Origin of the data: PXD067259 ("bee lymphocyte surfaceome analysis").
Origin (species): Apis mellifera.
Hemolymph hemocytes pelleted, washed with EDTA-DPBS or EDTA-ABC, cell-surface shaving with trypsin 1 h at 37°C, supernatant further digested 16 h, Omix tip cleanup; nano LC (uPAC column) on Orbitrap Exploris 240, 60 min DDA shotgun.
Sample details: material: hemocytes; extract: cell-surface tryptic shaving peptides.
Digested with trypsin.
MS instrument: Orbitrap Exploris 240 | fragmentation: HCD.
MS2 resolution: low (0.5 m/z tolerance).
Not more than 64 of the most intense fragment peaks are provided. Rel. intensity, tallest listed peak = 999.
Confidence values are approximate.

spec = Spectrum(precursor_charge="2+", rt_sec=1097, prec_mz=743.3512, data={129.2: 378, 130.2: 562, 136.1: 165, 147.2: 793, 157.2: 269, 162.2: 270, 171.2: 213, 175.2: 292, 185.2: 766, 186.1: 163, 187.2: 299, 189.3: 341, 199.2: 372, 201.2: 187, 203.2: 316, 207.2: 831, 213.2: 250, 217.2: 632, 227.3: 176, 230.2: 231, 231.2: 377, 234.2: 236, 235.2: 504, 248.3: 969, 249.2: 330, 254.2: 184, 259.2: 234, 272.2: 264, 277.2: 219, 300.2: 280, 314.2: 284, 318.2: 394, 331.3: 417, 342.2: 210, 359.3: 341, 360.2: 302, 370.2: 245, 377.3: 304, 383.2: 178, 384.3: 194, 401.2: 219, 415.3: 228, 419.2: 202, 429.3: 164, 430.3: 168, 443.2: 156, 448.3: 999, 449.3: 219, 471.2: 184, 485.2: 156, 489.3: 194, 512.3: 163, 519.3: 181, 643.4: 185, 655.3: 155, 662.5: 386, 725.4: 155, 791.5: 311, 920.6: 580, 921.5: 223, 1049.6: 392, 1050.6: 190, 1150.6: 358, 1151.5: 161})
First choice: FSTTEEETIAETK
Probability: 99%
Close rivals: none found
Precursor error: -0.3 ppm
Intensity explained: 48%
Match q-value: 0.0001
Species: Apis mellifera
Measured neutral mass: 1484.688 Da
Order not fixed by the main ion series: F1-S2, T8-I9
Interpreted peaks:
147.2	y1
248.3	y2
377.3	y3
448.3	y4
662.5	y6
791.5	y7
920.6	y8
1049.6	y9
1150.6	y10
235.2	b2
129.2	y1-18
130.2	y1-17
230.2	y2-18
430.3	y4-18
217.2	b2-18
318.2	b3-18
419.2	b4-18
207.2	a2
449.3	y4 iso1
921.5	y8 iso1
1050.6	y9 iso1
1151.5	y10 iso1